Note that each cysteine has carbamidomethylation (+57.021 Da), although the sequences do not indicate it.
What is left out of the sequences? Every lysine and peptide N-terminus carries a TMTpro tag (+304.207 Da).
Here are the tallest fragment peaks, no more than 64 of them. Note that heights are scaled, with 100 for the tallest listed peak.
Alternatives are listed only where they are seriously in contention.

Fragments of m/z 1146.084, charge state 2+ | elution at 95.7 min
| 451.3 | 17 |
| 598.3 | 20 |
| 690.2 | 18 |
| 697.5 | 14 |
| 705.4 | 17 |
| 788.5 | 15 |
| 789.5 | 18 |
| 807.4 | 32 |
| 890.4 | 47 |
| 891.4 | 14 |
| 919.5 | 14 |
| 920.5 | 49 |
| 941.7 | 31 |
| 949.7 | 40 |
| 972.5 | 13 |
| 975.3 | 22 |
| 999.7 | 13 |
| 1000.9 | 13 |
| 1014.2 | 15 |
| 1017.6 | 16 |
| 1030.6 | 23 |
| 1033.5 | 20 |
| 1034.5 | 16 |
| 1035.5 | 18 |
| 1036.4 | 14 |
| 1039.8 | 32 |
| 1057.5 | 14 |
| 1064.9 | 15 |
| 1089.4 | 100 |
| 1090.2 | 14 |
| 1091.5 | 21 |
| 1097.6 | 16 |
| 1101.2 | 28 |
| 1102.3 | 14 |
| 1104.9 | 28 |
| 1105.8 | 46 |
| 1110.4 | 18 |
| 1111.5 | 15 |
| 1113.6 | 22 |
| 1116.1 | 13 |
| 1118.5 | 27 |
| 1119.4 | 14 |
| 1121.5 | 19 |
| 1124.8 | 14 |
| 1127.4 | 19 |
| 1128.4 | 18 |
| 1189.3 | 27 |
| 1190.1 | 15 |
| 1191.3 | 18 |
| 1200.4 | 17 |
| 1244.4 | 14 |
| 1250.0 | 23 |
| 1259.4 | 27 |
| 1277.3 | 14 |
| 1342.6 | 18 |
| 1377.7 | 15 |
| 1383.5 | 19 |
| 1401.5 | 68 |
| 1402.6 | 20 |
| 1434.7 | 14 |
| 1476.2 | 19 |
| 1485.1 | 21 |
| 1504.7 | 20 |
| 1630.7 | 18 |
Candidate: GLSVNDFYSGLESSGWLR
ID confidence: tentative
Measured neutral mass: 2290.153 Da
Annotated peaks:
705.4	y6
890.4	b6
891.4	b6+i
1091.5	y10
1200.4	b8
1401.5	y12
1402.6	y12+i
1630.7	y14

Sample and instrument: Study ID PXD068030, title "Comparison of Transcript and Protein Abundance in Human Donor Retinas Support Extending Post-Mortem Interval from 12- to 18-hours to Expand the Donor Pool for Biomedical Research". Source species: Homo sapiens. The digesting enzyme was trypsin. Acquisition details: instrument Orbitrap Eclipse, fragmentation CID. The fragment scans are low resolution (about ±0.5 m/z).